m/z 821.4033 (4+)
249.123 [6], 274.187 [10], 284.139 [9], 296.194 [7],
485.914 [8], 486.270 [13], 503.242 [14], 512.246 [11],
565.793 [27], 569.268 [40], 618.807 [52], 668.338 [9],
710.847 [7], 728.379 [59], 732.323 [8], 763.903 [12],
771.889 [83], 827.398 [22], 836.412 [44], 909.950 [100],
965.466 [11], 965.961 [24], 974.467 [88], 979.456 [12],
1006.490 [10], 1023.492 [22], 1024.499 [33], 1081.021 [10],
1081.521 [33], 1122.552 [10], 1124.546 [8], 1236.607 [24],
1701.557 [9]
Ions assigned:
296.194 → b3+
485.914 → y12+++
503.242 → b10-H2O++
512.246 → b10++
565.793 → y9++
618.807 → b12++
668.338 → b13++
728.379 → y12++
771.889 → y13++
827.398 → y14-H2O++
836.412 → y14++
909.950 → y15++
965.466 → y16-H2O++
965.961 → y16-NH3++
974.467 → y16++
1023.492 → b10+
1081.021 → y18++
1122.552 → b11+
1236.607 → b12+
Best hit: VPVMVGHSESVNVEFESPLDEDEAREILR
Probability: 90%
Modifications: none | Share of listed intensity explained: 75% | Backbone bonds with an ion: 10 of 28 | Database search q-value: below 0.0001 | Protein match: Aspartate-semialdehyde dehydrogenase (asd, A0A0H3C356) | Protein's organism: Caulobacter vibrioides | Order not fixed by the main ion series: V1-V3, M4-S10, P18-D20, E21-R29

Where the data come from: Organism of origin: Caulobacter vibrioides. Sample details: strain: NA1000 derivative; material: cells; extract: anti-FLAG co-immunoprecipitation after formaldehyde crosslinking. The proteins underwent trypsin digestion. Measured on Q Exactive Plus (HCD).